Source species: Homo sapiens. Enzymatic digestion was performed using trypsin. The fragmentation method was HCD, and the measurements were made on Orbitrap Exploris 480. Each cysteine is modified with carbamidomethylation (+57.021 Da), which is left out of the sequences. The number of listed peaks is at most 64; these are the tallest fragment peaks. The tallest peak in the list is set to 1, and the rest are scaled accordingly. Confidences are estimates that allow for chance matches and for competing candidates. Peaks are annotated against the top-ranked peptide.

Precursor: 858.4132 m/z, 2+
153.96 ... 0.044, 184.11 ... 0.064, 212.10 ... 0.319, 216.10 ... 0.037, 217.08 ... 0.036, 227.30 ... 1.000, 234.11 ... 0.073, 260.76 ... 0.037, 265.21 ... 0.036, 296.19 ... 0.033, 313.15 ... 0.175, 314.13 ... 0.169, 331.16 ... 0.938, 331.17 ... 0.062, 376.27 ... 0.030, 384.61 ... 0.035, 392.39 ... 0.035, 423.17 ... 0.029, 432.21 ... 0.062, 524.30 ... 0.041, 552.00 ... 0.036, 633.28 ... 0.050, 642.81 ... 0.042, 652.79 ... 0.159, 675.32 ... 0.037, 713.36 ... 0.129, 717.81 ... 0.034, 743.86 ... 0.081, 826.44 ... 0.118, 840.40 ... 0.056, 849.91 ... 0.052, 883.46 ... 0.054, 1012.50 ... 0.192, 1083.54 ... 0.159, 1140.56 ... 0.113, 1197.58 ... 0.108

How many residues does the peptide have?
Its length is 18 residues.

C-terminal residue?
Residue: threonine (T).

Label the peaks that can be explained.
234.11 (y2 +NT), 331.16 (y3 +P), 432.21 (y4 +T), 633.28 (y7 +GGS), 713.36 (b7), 826.44 (b8 +L), 883.46 (b9 +G), 1012.50 (b10 +E), 1083.54 (b11 +A), 1140.56 (b12 +G), 1197.58 (b13 +G), 642.81 (b14^2 +S), 216.10 (y2-18), 217.08 (y2-17), 313.15 (y3-18), 314.13 (y3-17), 184.11 (int. PN-28), 212.10 (int. PN)

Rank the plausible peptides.
* ALRDGAELGEAGGSTPNT	0.99

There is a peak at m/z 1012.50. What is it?
m/z: 1012.50 | Ion: b10 | Description: the first 10 residues (ALRDGAELGE), charge 1+